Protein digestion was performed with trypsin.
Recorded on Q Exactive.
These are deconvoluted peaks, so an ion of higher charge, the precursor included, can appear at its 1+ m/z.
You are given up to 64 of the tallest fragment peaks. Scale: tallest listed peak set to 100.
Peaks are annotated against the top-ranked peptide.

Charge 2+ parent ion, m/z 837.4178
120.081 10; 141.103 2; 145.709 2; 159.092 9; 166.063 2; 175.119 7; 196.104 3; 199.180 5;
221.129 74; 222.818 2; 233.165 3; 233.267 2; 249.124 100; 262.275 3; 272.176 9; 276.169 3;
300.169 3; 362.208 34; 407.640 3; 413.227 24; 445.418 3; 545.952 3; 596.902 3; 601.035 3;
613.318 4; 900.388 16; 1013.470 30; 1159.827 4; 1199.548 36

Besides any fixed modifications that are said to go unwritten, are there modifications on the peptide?
No, none.

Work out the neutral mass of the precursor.
1672.821 Da. Working: subtract the proton mass 1.00728 from the m/z, then multiply by 2.

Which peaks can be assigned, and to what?
* 175.119 = y1 +R
* 276.169 = y2 +T
* 413.227 = y3 +H
* 900.388 = y7
* 1013.470 = y8 +I
* 1199.548 = y9 +W
* 249.124 = b2 +TF
* 362.208 = b3 +L
* 221.129 = a2
* 272.176 = internal-IW-CO
* 300.169 = internal-IW
* 120.081 = F immonium
* 159.092 = W immonium

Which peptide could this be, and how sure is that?
TFLIWINEEDHTR
Reliability: 0.99

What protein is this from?
Creatine kinase S-type, mitochondrial (Ckmt2, Q6P8J7), residues 258 to 270.